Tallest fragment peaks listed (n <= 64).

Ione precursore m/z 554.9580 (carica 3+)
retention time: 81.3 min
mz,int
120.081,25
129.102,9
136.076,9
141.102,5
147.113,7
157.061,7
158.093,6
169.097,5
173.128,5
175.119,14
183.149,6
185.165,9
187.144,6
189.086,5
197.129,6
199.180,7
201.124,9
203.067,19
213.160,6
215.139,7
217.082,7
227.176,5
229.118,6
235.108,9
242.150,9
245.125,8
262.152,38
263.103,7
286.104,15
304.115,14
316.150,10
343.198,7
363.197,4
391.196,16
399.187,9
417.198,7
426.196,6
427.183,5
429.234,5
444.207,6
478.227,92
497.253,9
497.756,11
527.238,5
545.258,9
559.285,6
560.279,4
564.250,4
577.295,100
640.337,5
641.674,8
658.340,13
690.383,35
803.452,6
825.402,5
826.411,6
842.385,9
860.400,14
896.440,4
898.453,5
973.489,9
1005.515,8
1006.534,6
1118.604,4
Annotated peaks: 175.119 y1 | 262.152 y2 | 391.196 y3 | 478.227 y4 | 577.295 y5 | 690.383 y6 | 1005.515 y9 | 1118.604 y10 | 203.067 b2 | 304.115 b3 | 417.198 b4 | 545.258 b5 | 658.340 b6 | 860.400 b8 | 973.489 b9 | 158.093 y1-17 | 245.125 y2-17 | 559.285 y5-18 | 286.104 b3-18 | 399.187 b4-18 | 640.337 b6-18 | 842.385 b8-18 | 173.128 internal IS-28 | 185.165 internal LV-28 | 187.144 internal TL-28 | 189.086 internal DT-28 | 197.129 internal TL-18 | 199.180 internal LL-28 | 201.124 internal IS | 213.160 internal LV | 215.139 internal TL | 217.082 internal DT | 227.176 internal LL | 229.118 internal DL | 242.150 internal LQ | 316.150 internal ISD | 343.198 internal TLQ | 429.234 internal ISDL | 444.207 internal QISD
Candidate sequences:
#1 SDTLQISDLLVSESR, confident
Modifications: none
Chemical formula: C69H119N19O28
Calculated mass: 1661.8472 Da
Precursor error: +3.0 ppm
Intensity explained: 76%
Backbone bonds with an ion: 12 of 14
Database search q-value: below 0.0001
From protein: Microtubule-associated protein 2 (Map2, P20357)

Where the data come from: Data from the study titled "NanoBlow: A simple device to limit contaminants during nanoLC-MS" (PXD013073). The sample comes from Mus musculus. The sample: material: brain tryptic digest; dose: 100 ng peptide injected. Protein digestion was performed with trypsin. The instrument was Q Exactive, and the fragmentation method was HCD.